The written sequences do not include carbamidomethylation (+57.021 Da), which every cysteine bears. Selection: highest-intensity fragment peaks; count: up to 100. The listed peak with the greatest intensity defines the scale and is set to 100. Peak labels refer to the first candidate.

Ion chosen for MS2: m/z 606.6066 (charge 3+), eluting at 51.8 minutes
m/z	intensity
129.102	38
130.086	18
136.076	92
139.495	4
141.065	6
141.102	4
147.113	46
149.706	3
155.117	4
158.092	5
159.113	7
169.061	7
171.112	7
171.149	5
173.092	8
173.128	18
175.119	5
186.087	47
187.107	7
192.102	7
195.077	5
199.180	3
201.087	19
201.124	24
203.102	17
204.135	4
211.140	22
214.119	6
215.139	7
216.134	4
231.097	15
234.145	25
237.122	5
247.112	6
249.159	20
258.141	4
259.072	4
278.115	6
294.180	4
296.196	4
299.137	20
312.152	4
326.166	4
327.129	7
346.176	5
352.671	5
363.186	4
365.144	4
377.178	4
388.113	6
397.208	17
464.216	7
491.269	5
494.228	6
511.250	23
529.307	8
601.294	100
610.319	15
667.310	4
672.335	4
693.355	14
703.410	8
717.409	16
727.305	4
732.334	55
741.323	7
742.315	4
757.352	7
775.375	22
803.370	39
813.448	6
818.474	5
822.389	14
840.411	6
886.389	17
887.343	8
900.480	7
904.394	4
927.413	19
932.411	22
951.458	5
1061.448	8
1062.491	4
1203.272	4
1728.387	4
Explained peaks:
147.113  y1
234.145  y2
397.208  y3
511.250  y4
610.319  y5
757.352  y6
886.389  y7
601.294  b5
732.334  b6
803.370  b7
932.411  b8
1061.448  b9
129.102  y1-H2O
130.086  y1-NH3
216.134  y2-H2O
494.228  y4-NH3
693.355  y6-CH4SO
775.375  a7
173.092  int AE-CO
201.087  int AE
214.119  int VN
247.112  int M[Oxidation]V
278.115  int NY
365.144  int NYS
464.216  int VNYS
136.076  immonium Y
Leading candidate: IRDTDMAEEM[Oxidation]VNYSK (0.99)
Chemical formula: C74H120N20O29S2
Error: +0.5 ppm
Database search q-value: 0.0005
Precursor neutral mass: 1816.798 Da

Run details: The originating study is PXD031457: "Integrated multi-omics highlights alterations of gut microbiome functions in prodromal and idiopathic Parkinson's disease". Sample conditions: organism: human gut metagenome; material: feces; clinical group: idiopathic REM sleep behaviour disorder. The digest was prepared with trypsin. For these measurements the instrument was Q Exactive HF.